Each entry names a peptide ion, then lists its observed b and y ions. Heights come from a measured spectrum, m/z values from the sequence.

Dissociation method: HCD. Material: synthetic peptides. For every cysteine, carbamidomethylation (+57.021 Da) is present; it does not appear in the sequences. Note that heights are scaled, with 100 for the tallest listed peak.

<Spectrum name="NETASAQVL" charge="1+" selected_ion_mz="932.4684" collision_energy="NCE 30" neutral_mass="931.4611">
<mz>244.09 345.14 416.18 574.25 702.31 801.37</mz>
<intensity>100 54 47 39 55 39</intensity>
<ion>"b2" "b3" "b4" "b6" "b7" "b8"</ion>
</Spectrum>

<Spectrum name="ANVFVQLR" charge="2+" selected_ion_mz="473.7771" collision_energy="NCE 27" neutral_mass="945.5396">
<mz>175.12 186.09 285.16 288.20 331.70 381.24 416.26 432.22 515.33 662.40 761.47 875.51</mz>
<intensity>4 71 20 5 1 3 19 2 62 100 42 1</intensity>
<ion>"y1" "b2" "b3" "y2" "y5^2+" "y6^2+" "y3" "b4" "y4" "y5" "y6" "y7"</ion>
</Spectrum>

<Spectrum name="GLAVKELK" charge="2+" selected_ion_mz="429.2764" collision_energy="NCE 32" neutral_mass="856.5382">
<mz>147.11 171.11 242.15 259.17 260.20 308.71 341.22 344.22 389.24 400.77 469.31 517.33 598.36 616.40 687.44 711.44</mz>
<intensity>33 70 34 1 33 7 7 31 23 11 2 55 14 45 100 3</intensity>
<ion>"y1" "b2" "b3" "y4^2+" "y2" "y5^2+" "b4" "y6^2+" "y3" "y7^2+" "b5" "y4" "b6" "y5" "y6" "b7"</ion>
</Spectrum>

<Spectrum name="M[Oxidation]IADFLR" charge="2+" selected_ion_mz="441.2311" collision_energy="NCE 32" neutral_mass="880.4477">
<mz>175.12 261.13 288.20 332.16 435.27 550.30 621.34 734.42</mz>
<intensity>26 8 13 5 47 27 100 14</intensity>
<ion>"y1" "b2" "y2" "b3" "y3" "y4" "y5" "y6"</ion>
</Spectrum>

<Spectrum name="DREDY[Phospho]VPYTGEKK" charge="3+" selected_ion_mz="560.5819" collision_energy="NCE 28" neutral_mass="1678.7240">
<mz>147.11 272.14 275.21 281.66 380.12 404.25 411.72 461.27 478.18 516.20 562.32 610.24 725.38 759.23 822.44 858.30 1118.42</mz>
<intensity>5 2 10 2 17 1 74 11 5 23 48 2 26 84 74 100 3</intensity>
<ion>"y1" "b2" "y2" "y5^2+" "b5^2+" "y3" "y7^2+" "y4" "b7^2+" "b4" "y5" "b9^2+" "y6" "b5" "y7" "b6" "b8"</ion>
</Spectrum>

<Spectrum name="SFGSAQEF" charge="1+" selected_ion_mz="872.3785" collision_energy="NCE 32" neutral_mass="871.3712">
<mz>166.09 235.11 292.13 295.13 379.16 450.20 578.26 707.30</mz>
<intensity>100 80 80 22 20 28 28 39</intensity>
<ion>"y1" "b2" "b3" "y2" "b4" "b5" "b6" "b7"</ion>
</Spectrum>